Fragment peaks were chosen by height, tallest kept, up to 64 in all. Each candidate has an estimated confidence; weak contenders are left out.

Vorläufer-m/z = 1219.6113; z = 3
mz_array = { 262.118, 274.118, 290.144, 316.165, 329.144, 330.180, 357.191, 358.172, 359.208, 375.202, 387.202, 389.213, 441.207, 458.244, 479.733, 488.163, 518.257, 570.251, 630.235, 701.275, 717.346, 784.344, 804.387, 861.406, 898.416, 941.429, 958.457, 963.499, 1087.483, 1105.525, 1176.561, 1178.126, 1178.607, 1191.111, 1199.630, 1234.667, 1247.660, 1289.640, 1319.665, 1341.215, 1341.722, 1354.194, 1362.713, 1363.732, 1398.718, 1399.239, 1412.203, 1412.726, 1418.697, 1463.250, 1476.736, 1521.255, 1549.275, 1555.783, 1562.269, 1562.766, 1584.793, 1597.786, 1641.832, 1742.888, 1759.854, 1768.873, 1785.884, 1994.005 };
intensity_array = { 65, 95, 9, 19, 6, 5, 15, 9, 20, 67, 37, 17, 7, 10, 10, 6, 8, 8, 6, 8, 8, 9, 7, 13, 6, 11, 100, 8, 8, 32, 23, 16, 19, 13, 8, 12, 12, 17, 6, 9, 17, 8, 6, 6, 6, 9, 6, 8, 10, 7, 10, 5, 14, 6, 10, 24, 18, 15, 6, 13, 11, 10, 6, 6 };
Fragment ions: none made
Candidates: unknown
Measured neutral mass: 3655.812 Da

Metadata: The digestion used trypsin. Fragment ions were generated by HCD.